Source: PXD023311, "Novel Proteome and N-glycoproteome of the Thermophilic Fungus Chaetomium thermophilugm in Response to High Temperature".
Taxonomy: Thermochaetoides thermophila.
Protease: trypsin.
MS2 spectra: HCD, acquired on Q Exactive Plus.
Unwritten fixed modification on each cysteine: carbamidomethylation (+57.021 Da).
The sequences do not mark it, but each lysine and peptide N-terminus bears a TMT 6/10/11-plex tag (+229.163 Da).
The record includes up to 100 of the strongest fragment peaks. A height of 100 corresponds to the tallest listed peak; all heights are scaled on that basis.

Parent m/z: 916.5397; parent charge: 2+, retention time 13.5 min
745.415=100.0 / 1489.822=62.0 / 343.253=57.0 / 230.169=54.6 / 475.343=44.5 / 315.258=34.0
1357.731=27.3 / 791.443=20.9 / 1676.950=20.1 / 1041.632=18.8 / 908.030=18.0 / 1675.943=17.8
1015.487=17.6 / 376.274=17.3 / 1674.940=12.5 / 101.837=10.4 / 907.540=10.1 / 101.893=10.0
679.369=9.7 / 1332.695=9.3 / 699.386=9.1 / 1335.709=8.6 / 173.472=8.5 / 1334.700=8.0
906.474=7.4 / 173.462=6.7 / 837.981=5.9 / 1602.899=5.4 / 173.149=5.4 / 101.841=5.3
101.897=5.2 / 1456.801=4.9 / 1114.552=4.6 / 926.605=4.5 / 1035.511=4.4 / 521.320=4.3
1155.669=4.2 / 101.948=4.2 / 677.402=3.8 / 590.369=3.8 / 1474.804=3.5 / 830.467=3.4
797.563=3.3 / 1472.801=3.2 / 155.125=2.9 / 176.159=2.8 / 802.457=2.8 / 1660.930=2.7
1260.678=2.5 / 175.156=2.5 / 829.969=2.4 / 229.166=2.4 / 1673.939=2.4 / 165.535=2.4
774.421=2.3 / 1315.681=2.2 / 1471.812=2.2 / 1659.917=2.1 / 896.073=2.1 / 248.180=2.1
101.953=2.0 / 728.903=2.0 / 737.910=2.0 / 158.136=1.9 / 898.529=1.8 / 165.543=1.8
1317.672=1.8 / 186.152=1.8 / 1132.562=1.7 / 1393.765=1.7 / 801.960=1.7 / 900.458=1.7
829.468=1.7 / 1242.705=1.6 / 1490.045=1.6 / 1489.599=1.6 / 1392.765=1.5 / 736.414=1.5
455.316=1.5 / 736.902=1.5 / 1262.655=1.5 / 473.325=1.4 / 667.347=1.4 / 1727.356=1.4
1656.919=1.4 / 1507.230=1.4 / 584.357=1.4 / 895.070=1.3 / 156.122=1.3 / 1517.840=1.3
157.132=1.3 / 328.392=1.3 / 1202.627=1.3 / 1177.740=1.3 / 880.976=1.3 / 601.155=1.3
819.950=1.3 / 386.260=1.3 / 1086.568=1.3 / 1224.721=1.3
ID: IPKEDNSDVK
Match probability: 99%
Runners-up: none in contention
Precursor mass error: -0.6 ppm
Bonds covered: 9 of 9
Protein's organism: Chaetomium thermophilum
Observed mass: 1831.065 Da
Residues whose order the peaks leave open: none
Marked peaks: 230.169 is cleaved tag; 315.258 is a1; 343.253 is b1; 376.274 is y1; 455.316 is int(PK); 475.343 is y2; 521.320 is b5++; 584.357 is int(PKE); 590.369 is y3; 677.402 is y4; 679.369 is b8++; 699.386 is int(PKED); 728.903 is b9++; 736.414 is y9-H2O++; 736.902 is y9-NH3++; 745.415 is y9++; 774.421 is y5-NH3; 791.443 is y5; 797.563 is b3; 900.458 is int(PKEDNS); 906.474 is y6; 907.540 is parent-H2O++; 908.030 is parent-NH3++; 926.605 is b4; 1035.511 is y7; 1041.632 is b5; 1155.669 is b6; 1242.705 is b7; 1357.731 is b8; 1392.765 is y8; 1393.765 is y8 M+1; 1456.801 is b9; 1471.812 is y9-H2O; 1472.801 is y9-NH3; 1489.822 is y9